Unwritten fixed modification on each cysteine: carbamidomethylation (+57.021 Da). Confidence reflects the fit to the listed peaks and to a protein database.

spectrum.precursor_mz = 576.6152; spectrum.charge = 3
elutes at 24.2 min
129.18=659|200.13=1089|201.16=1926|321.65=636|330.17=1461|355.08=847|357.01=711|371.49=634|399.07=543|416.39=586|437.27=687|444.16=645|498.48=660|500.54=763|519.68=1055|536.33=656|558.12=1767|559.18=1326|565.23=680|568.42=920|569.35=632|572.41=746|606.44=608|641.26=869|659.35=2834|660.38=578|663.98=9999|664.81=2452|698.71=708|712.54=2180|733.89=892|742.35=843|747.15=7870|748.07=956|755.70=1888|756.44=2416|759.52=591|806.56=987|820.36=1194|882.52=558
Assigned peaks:
ion	m/z
b5+	572.41
b6+ +S	659.35
b6++	330.17
b10++	558.12
b11++ +P	606.44
b12++ +D	663.98
b13++ +P	712.54
b14++ +S	755.70
b15++ +Q	820.36
y2-H2O+	200.13
b6-H2O+	641.26
b14-H2O++	747.15
b6+ isotope	660.38
ID: DRQTASVAERPDPSQA
Confidence in the match: high, 99%
Mods: none | Chemical formula: C69H114N24O28 | Calculated monoisotopic mass: 1726.8234 Da | Precursor mass error: +0.2 ppm | Residues the ladder does not order: D1-A5, V7-R10

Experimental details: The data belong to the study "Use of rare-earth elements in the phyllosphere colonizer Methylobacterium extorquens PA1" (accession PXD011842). The analysed material came from Methylorubrum extorquens PA1. The sample: strain: PA1; material: bacterial cells. Enzymatic digestion was performed using trypsin. For these measurements the instrument was Orbitrap Fusion and fragmentation was done by HCD. Fragments were measured at unit resolution, so match them within 0.5 m/z.